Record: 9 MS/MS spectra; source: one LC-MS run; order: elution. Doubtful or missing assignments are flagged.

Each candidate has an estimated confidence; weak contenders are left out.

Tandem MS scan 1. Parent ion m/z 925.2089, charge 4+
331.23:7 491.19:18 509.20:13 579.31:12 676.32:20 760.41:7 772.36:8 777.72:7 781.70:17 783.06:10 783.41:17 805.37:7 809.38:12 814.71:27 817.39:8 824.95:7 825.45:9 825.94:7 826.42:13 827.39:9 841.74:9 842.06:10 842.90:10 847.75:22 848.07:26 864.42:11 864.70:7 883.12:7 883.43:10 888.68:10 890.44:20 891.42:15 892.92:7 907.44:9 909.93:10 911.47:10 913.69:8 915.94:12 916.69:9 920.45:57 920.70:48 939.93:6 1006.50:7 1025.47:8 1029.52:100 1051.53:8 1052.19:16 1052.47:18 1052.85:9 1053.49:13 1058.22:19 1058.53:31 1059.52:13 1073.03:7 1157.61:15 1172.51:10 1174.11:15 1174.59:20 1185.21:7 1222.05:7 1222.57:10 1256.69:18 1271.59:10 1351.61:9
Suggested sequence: EDGN(-nh3)KPGKEDGNKPGKEDGNGVHVVKPGDTVNDIAK
Reliability: 25%
Other candidates: EDGNKPGKEDGN(-nh3)KPGKEDGNGVHVVKPGDTVNDIAK, probability 10%; other, probability 65%
Marked peaks for the leading candidate:
331.23 7 y(3)
491.19 18 n/a
509.20 13 b(5)-H2O
579.31 12 y(11)^2
676.32 20 n/a
760.41 7 y(7)
772.36 8 n/a
777.72 7 n/a
781.70 17 b(23)^3
783.06 10 n/a
783.41 17 n/a
805.37 7 n/a
809.38 12 b(8)
814.71 27 b(24)^3
817.39 8 n/a
824.95 7 y(16)^2
825.45 9 y(24)^3
825.94 7 n/a
826.42 13 n/a
827.39 9 n/a
841.74 9 n/a
842.06 10 n/a
842.90 10 n/a
847.75 22 b(25)^3
848.07 26 n/a
864.42 11 n/a
864.70 7 n/a
883.12 7 n/a
883.43 10 n/a
888.68 10 n/a
890.44 20 b(26)^3
891.42 15 n/a
892.92 7 n/a
907.44 9 n/a
909.93 10 n/a
911.47 10 n/a
913.69 8 n/a
915.94 12 n/a
916.69 9 n/a
920.45 57 n/a
920.70 48 precursor-H2O^4
939.93 6 b(18)^2
1006.50 7 y(29)^3
1025.47 8 b(20)^2
1029.52 100 y(10)
1051.53 8 n/a
1052.19 16 n/a
1052.47 18 n/a
1052.85 9 n/a
1053.49 13 n/a
1058.22 19 n/a
1058.53 31 n/a
1059.52 13 n/a
1073.03 7 n/a
1157.61 15 y(11)
1172.51 10 n/a
1174.11 15 n/a
1174.59 20 n/a
1185.21 7 n/a
1222.05 7 n/a
1222.57 10 n/a
1256.69 18 y(12)
1271.59 10 n/a
1351.61 9 n/a

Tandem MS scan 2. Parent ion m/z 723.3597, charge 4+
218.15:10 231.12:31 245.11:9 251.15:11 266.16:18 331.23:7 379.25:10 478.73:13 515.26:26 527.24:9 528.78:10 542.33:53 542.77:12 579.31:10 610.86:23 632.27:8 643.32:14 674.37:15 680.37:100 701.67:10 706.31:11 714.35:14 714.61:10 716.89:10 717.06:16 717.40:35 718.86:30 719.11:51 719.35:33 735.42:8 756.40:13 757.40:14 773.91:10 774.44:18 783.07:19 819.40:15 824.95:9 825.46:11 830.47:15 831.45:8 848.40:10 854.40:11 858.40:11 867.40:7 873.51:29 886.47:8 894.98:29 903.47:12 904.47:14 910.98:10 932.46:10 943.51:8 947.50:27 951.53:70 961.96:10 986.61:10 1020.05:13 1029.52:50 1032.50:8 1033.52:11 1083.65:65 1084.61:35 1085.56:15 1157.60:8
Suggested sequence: EDGNKPGKEDGN(deam)GVHVVKPGDTVNDIAK
Reliability: 80%
Other candidates: other, probability 20%
Marked peaks:
218.15 10 y(2)
231.12 31 n/a
245.11 9 n/a
251.15 11 n/a
266.16 18 n/a
331.23 7 y(3)
379.25 10 n/a
478.73 13 n/a
515.26 26 y(10)^2
527.24 9 internal PGKED
528.78 10 n/a
542.33 53 n/a
542.77 12 n/a
579.31 10 y(11)^2
610.86 23 n/a
632.27 8 n/a
643.32 14 n/a
674.37 15 n/a
680.37 100 n/a
701.67 10 n/a
706.31 11 n/a
714.35 14 n/a
714.61 10 n/a
716.89 10 n/a
717.06 16 n/a
717.40 35 n/a
718.86 30 precursor-H2O^4
719.11 51 precursor-NH3^4
719.35 33 precursor-NH3^4 M+1
735.42 8 n/a
756.40 13 n/a
757.40 14 n/a
773.91 10 n/a
774.44 18 n/a
783.07 19 y(23)^3
819.40 15 n/a
824.95 9 y(16)^2
825.46 11 y(16)^2 M+1
830.47 15 n/a
831.45 8 n/a
848.40 10 n/a
854.40 11 n/a
858.40 11 b(17)-H2O^2
867.40 7 b(17)^2
873.51 29 n/a
886.47 8 n/a
894.98 29 n/a
903.47 12 n/a
904.47 14 n/a
910.98 10 y(18)^2
932.46 10 n/a
943.51 8 n/a
947.50 27 n/a
951.53 70 n/a
961.96 10 n/a
986.61 10 n/a
1020.05 13 n/a
1029.52 50 y(10)
1032.50 8 n/a
1033.52 11 n/a
1083.65 65 n/a
1084.61 35 n/a
1085.56 15 n/a
1157.60 8 y(11)

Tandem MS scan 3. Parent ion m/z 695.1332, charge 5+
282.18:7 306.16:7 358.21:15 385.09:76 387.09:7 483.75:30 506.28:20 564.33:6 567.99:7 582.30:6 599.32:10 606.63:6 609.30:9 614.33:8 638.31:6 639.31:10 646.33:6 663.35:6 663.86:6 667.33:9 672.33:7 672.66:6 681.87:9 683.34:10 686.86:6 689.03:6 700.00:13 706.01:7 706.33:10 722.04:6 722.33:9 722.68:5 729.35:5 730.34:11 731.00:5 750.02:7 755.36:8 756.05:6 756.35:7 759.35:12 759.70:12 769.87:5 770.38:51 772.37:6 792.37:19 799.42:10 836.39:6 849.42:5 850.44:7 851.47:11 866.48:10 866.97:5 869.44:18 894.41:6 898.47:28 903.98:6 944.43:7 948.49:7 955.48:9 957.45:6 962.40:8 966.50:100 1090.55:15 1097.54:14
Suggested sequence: VSLAS(ph)PNRGPPGAHGTAHQVTMQMPVSTSHPNK
Reliability: 60%
Other candidates: VS(ph)LASPNRGPPGAHGTAHQVTMQMPVSTSHPNK, probability 15%; other, probability 25%
Marked peaks for the leading candidate:
282.18 7 b(3)-H2O
306.16 7 n/a
358.21 15 y(3)
385.09 76 n/a
387.09 7 n/a
483.75 30 y(9)^2
506.28 20 n/a
564.33 6 n/a
567.99 7 n/a
582.30 6 y(5)
599.32 10 n/a
606.63 6 n/a
609.30 9 internal PVSTSH
614.33 8 n/a
638.31 6 n/a
639.31 10 b(19)^3
646.33 6 n/a
663.35 6 n/a
663.86 6 n/a
667.33 9 n/a
672.33 7 n/a
672.66 6 n/a
681.87 9 n/a
683.34 10 y(6)
686.86 6 n/a
689.03 6 n/a
700.00 13 n/a
706.01 7 b(21)^3
706.33 10 b(21)^3 M+1
722.04 6 n/a
722.33 9 n/a
722.68 5 n/a
729.35 5 y(13)^2
730.34 11 n/a
731.00 5 n/a
750.02 7 n/a
755.36 8 n/a
756.05 6 n/a
756.35 7 n/a
759.35 12 n/a
759.70 12 n/a
769.87 5 y(14)-H2O^2
770.38 51 y(7)
772.37 6 n/a
792.37 19 b(23)^3
799.42 10 n/a
836.39 6 n/a
849.42 5 n/a
850.44 7 n/a
851.47 11 n/a
866.48 10 n/a
866.97 5 n/a
869.44 18 y(8)
894.41 6 b(18)^2
898.47 28 n/a
903.98 6 n/a
944.43 7 b(9)-H2O
948.49 7 y(9)-H2O
955.48 9 n/a
957.45 6 n/a
962.40 8 n/a
966.50 100 y(9)
1090.55 15 n/a
1097.54 14 y(10)

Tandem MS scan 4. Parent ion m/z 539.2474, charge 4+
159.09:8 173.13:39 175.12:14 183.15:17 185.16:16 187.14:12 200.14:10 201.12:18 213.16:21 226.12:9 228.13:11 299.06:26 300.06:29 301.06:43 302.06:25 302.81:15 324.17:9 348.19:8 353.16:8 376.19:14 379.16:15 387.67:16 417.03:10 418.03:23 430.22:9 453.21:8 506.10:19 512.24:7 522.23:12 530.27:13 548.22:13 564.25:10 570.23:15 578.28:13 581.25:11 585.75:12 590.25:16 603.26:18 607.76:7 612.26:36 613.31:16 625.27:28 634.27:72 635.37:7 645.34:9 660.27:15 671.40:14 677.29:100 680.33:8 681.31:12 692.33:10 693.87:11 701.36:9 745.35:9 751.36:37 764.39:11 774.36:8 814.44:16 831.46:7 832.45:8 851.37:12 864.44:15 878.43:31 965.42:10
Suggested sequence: FDKDGNPLPPLETNTENSK and a calcium ion in place of two protons (+37.947 Da), position not fixed by the fragments
Reliability: 40%
Other candidates: other, probability 60%
Marked peaks:
159.09 8 n/a
173.13 39 n/a
175.12 14 n/a
183.15 17 n/a
185.16 16 n/a
187.14 12 n/a
200.14 10 n/a
201.12 18 n/a
213.16 21 n/a
226.12 9 n/a
228.13 11 n/a
299.06 26 n/a
300.06 29 n/a
301.06 43 n/a
302.06 25 n/a
302.81 15 n/a
324.17 9 n/a
348.19 8 y(3)
353.16 8 n/a
376.19 14 n/a
379.16 15 b(7)-NH3^2
387.67 16 b(7)^2
417.03 10 n/a
418.03 23 n/a
430.22 9 n/a
453.21 8 n/a
506.10 19 n/a
512.24 7 n/a
522.23 12 n/a
530.27 13 n/a
548.22 13 n/a
564.25 10 n/a
570.23 15 n/a
578.28 13 y(5)
581.25 11 n/a
585.75 12 y(10)^2
590.25 16 n/a
603.26 18 n/a
607.76 7 n/a
612.26 36 n/a
613.31 16 n/a
625.27 28 y(11)-H2O^2
634.27 72 y(11)^2
635.37 7 n/a
645.34 9 n/a
660.27 15 b(6)-NH3
671.40 14 n/a
677.29 100 b(6)
680.33 8 n/a
681.31 12 b(12)^2
692.33 10 y(6)
693.87 11 n/a
701.36 9 n/a
745.35 9 n/a
751.36 37 n/a
764.39 11 n/a
774.36 8 n/a
814.44 16 n/a
831.46 7 n/a
832.45 8 n/a
851.37 12 n/a
864.44 15 n/a
878.43 31 n/a
965.42 10 n/a

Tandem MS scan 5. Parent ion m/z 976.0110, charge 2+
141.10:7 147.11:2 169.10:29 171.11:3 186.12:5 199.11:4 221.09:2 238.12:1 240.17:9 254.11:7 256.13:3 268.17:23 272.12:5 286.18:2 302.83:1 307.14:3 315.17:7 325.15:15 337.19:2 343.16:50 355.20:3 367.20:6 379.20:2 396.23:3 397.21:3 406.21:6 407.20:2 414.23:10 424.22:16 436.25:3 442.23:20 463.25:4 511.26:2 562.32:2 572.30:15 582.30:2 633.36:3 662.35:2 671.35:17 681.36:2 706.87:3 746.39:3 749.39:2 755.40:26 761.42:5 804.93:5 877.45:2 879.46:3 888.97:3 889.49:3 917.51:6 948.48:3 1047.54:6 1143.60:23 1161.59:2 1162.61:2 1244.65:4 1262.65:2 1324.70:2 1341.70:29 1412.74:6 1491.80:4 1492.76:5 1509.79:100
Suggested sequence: SSPAVPAPTPEGVQAVNTTK
Reliability: 99%
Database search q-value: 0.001
Marked peaks:
141.10 7 internal PA-CO
147.11 2 y(1)
169.10 29 internal PA
171.11 3 internal AV
186.12 5 n/a
199.11 4 internal PT
221.09 2 n/a
238.12 1 internal SPA-H2O
240.17 9 n/a
254.11 7 b(3)-H2O
256.13 3 internal SPA
268.17 23 internal PAV
272.12 5 b(3)
286.18 2 n/a
302.83 1 n/a
307.14 3 n/a
315.17 7 a(4)
325.15 15 b(4)-H2O
337.19 2 n/a
343.16 50 b(4)
355.20 3 internal SPAV
367.20 6 internal PAPT
379.20 2 n/a
396.23 3 n/a
397.21 3 n/a
406.21 6 n/a
407.20 2 n/a
414.23 10 a(5)
424.22 16 b(5)-H2O
436.25 3 internal PAVPA
442.23 20 b(5)
463.25 4 y(4)
511.26 2 n/a
562.32 2 y(5)
572.30 15 y(11)^2
582.30 2 n/a
633.36 3 y(6)
662.35 2 y(13)-H2O^2
671.35 17 y(13)^2
681.36 2 n/a
706.87 3 y(14)^2
746.39 3 y(15)-H2O^2
749.39 2 n/a
755.40 26 y(15)^2
761.42 5 y(7)
804.93 5 y(16)^2
877.45 2 n/a
879.46 3 n/a
888.97 3 y(18)^2
889.49 3 n/a
917.51 6 y(9)
948.48 3 n/a
1047.54 6 n/a
1143.60 23 y(11)
1161.59 2 n/a
1162.61 2 n/a
1244.65 4 y(12)
1262.65 2 n/a
1324.70 2 n/a
1341.70 29 y(13)
1412.74 6 y(14)
1491.80 4 n/a
1492.76 5 y(15)-NH3
1509.79 100 y(15)

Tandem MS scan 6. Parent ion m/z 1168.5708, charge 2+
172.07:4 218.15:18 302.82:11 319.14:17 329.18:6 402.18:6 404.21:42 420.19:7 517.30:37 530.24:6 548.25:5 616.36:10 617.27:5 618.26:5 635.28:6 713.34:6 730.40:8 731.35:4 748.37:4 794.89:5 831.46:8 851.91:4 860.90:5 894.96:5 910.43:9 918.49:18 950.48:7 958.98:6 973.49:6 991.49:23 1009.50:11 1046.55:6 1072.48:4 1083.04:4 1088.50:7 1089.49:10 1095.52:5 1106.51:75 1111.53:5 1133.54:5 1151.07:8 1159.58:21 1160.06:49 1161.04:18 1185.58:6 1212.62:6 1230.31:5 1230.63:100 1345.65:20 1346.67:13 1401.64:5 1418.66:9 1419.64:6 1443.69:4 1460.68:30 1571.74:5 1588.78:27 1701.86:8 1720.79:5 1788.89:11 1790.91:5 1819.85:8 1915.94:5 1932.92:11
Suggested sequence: NGFTQSLKDDPSQSTNVLGEAK
Reliability: 75%
Other candidates: other, probability 25%
Marked peaks:
172.07 4 b(2)
218.15 18 y(2)
302.82 11 n/a
319.14 17 b(3)
329.18 6 y(3)-H2O
402.18 6 b(4)-H2O
404.21 42 y(4)
420.19 7 b(4)
517.30 37 y(5)
530.24 6 b(5)-H2O
548.25 5 b(5)
616.36 10 y(6)
617.27 5 b(6)-H2O
618.26 5 b(6)-NH3
635.28 6 b(6)
713.34 6 n/a
730.40 8 y(7)
731.35 4 n/a
748.37 4 b(7)
794.89 5 y(15)^2
831.46 8 y(8)
851.91 4 n/a
860.90 5 b(16)^2
894.96 5 y(17)^2
910.43 9 b(17)^2
918.49 18 y(9)
950.48 7 y(18)-NH3^2
958.98 6 y(18)^2
973.49 6 b(9)-H2O
991.49 23 b(9)
1009.50 11 y(19)^2
1046.55 6 y(10)
1072.48 4 n/a
1083.04 4 y(20)^2
1088.50 7 b(10)-H2O
1089.49 10 b(10)-NH3
1095.52 5 b(21)^2
1106.51 75 b(10)
1111.53 5 y(21)^2
1133.54 5 n/a
1151.07 8 n/a
1159.58 21 precursor-H2O^2
1160.06 49 precursor-NH3^2
1161.04 18 n/a
1185.58 6 n/a
1212.62 6 y(12)-H2O
1230.31 5 n/a
1230.63 100 y(12)
1345.65 20 y(13)
1346.67 13 n/a
1401.64 5 b(13)-NH3
1418.66 9 b(13)
1419.64 6 n/a
1443.69 4 n/a
1460.68 30 y(14)
1571.74 5 y(15)-NH3
1588.78 27 y(15)
1701.86 8 y(16)
1720.79 5 b(16)
1788.89 11 y(17)
1790.91 5 n/a
1819.85 8 b(17)
1915.94 5 b(18)-NH3
1932.92 11 b(18)

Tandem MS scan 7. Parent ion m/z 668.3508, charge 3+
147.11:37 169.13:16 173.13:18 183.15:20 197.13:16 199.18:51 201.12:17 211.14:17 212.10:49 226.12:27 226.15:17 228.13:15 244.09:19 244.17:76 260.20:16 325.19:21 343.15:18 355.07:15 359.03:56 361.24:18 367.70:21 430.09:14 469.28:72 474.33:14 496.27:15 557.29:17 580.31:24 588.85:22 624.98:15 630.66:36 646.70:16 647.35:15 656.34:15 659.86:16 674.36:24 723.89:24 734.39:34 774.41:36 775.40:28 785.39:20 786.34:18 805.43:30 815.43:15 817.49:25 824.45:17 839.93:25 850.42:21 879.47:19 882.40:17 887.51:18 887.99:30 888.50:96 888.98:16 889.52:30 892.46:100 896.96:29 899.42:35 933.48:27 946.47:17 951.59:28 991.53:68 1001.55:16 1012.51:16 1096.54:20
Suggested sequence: LPNMTVENIVSAHQPQPK
Reliability: 99%
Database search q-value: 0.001
Marked peaks:
147.11 37 y(1)
169.13 16 n/a
173.13 18 internal TV-CO
183.15 20 a(2)
197.13 16 n/a
199.18 51 n/a
201.12 17 internal TV
211.14 17 b(2)
212.10 49 internal PN
226.12 27 internal QP
226.15 17 y(2)-H2O
228.13 15 internal NI
244.09 19 internal EN
244.17 76 y(2)
260.20 16 n/a
325.19 21 b(3)
343.15 18 internal PNM
355.07 15 n/a
359.03 56 n/a
361.24 18 n/a
367.70 21 y(6)^2
430.09 14 n/a
469.28 72 y(4)
474.33 14 n/a
496.27 15 y(9)^2
557.29 17 n/a
580.31 24 y(5)-NH3
588.85 22 n/a
624.98 15 n/a
630.66 36 y(17)^3
646.70 16 n/a
647.35 15 n/a
656.34 15 b(6)
659.86 16 n/a
674.36 24 y(12)^2
723.89 24 y(13)^2
734.39 34 y(6)
774.41 36 y(14)^2
775.40 28 n/a
785.39 20 b(7)
786.34 18 n/a
805.43 30 y(7)
815.43 15 n/a
817.49 25 n/a
824.45 17 n/a
839.93 25 y(15)^2
850.42 21 n/a
879.47 19 n/a
882.40 17 b(8)-NH3
887.51 18 n/a
887.99 30 n/a
888.50 96 n/a
888.98 16 n/a
889.52 30 n/a
892.46 100 y(8)
896.96 29 y(16)^2
899.42 35 b(8)
933.48 27 n/a
946.47 17 n/a
951.59 28 n/a
991.53 68 y(9)
1001.55 16 n/a
1012.51 16 b(9)
1096.54 20 n/a

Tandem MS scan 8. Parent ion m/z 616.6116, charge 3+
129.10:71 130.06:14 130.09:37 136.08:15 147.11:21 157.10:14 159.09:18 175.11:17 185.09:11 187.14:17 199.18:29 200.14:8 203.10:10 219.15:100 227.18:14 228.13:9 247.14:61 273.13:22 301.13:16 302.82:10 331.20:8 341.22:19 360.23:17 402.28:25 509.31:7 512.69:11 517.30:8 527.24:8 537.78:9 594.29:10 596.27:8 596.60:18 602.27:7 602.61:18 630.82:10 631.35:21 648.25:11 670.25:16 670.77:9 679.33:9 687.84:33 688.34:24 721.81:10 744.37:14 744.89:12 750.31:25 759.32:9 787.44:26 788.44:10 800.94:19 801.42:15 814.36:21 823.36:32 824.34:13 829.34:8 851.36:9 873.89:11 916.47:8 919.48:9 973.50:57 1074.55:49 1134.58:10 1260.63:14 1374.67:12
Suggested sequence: TTGFGMIYDSLDYAKK plus a calcium ion in place of two protons (+37.947 Da), site not determined
Reliability: 40%
Other candidates: other, probability 60%
Marked peaks:
129.10 71 y(1)-H2O
130.06 14 n/a
130.09 37 y(1)-NH3
136.08 15 imm Y
147.11 21 y(1)
157.10 14 n/a
159.09 18 n/a
175.11 17 a(2)
185.09 11 b(2)-H2O
187.14 17 n/a
199.18 29 n/a
200.14 8 n/a
203.10 10 b(2)
219.15 100 n/a
227.18 14 n/a
228.13 9 n/a
247.14 61 n/a
273.13 22 n/a
301.13 16 n/a
302.82 10 n/a
331.20 8 n/a
341.22 19 n/a
360.23 17 n/a
402.28 25 n/a
509.31 7 y(4)
512.69 11 n/a
517.30 8 n/a
527.24 8 n/a
537.78 9 n/a
594.29 10 n/a
596.27 8 n/a
596.60 18 n/a
602.27 7 n/a
602.61 18 n/a
630.82 10 n/a
631.35 21 n/a
648.25 11 n/a
670.25 16 n/a
670.77 9 n/a
679.33 9 n/a
687.84 33 n/a
688.34 24 n/a
721.81 10 n/a
744.37 14 n/a
744.89 12 n/a
750.31 25 n/a
759.32 9 n/a
787.44 26 n/a
788.44 10 n/a
800.94 19 n/a
801.42 15 n/a
814.36 21 y(14)-H2O^2
823.36 32 y(14)^2
824.34 13 n/a
829.34 8 n/a
851.36 9 b(15)^2
873.89 11 y(15)^2
916.47 8 n/a
919.48 9 n/a
973.50 57 n/a
1074.55 49 n/a
1134.58 10 n/a
1260.63 14 n/a
1374.67 12 n/a

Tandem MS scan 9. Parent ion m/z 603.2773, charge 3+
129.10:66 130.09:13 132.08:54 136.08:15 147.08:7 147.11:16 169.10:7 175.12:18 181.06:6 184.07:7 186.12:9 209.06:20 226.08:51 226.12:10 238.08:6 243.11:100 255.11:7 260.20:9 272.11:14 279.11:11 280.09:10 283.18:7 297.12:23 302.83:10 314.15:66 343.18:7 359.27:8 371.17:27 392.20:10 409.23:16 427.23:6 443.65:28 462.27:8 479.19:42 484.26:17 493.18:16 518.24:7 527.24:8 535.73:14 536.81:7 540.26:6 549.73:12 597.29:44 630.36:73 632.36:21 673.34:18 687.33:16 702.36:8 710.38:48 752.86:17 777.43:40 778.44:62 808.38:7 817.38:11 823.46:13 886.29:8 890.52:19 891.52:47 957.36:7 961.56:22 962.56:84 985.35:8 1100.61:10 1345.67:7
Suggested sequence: SSEMGIENVILGMPHR, carrying a calcium ion in place of two protons (+37.947 Da) at an undetermined site
Reliability: 90%
Marked peaks:
129.10 66 n/a
130.09 13 n/a
132.08 54 n/a
136.08 15 n/a
147.08 7 a(2)
147.11 16 n/a
169.10 7 n/a
175.12 18 y(1)
181.06 6 n/a
184.07 7 n/a
186.12 9 n/a
209.06 20 n/a
226.08 51 n/a
226.12 10 n/a
238.08 6 n/a
243.11 100 n/a
255.11 7 n/a
260.20 9 n/a
272.11 14 n/a
279.11 11 n/a
280.09 10 n/a
283.18 7 n/a
297.12 23 n/a
302.83 10 n/a
314.15 66 n/a
343.18 7 n/a
359.27 8 n/a
371.17 27 n/a
392.20 10 y(3)-NH3
409.23 16 y(3)
427.23 6 n/a
443.65 28 n/a
462.27 8 n/a
479.19 42 n/a
484.26 17 n/a
493.18 16 n/a
518.24 7 n/a
527.24 8 n/a
535.73 14 n/a
536.81 7 n/a
540.26 6 y(4)
549.73 12 n/a
597.29 44 y(5)
630.36 73 n/a
632.36 21 n/a
673.34 18 n/a
687.33 16 y(12)^2
702.36 8 n/a
710.38 48 y(6)
752.86 17 y(13)^2
777.43 40 n/a
778.44 62 n/a
808.38 7 y(14)-H2O^2
817.38 11 y(14)^2
823.46 13 y(7)
886.29 8 b(8)
890.52 19 n/a
891.52 47 n/a
957.36 7 a(9)
961.56 22 n/a
962.56 84 n/a
985.35 8 b(9)
1100.61 10 n/a
1345.67 7 n/a

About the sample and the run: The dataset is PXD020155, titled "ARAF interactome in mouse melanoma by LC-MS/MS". This one is from Mus musculus. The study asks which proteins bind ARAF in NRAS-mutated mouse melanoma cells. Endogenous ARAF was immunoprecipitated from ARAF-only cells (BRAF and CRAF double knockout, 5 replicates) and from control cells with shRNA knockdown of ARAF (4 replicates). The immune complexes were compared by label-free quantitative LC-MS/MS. Digestion of the proteins employed trypsin. Instrument: Q Exactive HF-X (fragmentation by HCD).